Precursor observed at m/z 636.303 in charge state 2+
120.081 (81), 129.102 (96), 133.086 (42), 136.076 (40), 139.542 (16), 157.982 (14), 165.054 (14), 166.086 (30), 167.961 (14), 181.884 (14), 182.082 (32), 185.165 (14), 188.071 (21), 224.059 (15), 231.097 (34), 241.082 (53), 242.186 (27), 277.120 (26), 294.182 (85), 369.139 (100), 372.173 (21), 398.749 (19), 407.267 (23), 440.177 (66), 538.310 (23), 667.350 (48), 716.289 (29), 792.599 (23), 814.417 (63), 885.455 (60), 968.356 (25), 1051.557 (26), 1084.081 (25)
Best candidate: EEQAFEMLKF
Chance of being right: 99%
Explained intensity: 61%
Cleavages seen: 7 of 9
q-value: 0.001
Taxon: Homo sapiens
Precursor neutral mass: 1270.591 Da
Peak identities: y1 = 166.086; y2 = 294.182; y3 = 407.267; y4 = 538.310; y5 = 667.350; y6 = 814.417; y7 = 885.455; b2-H2O = 241.082; b3-H2O = 369.139; b4-H2O = 440.177; b6-H2O = 716.289; a2 = 231.097; int. LK = 242.186; int. FE = 277.120; F immonium = 120.081

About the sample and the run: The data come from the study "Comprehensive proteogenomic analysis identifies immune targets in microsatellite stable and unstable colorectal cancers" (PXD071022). The sample analysed here came from Homo sapiens. No digest: the peptides were measured without adding a protease. MS instrument: Orbitrap Ascend.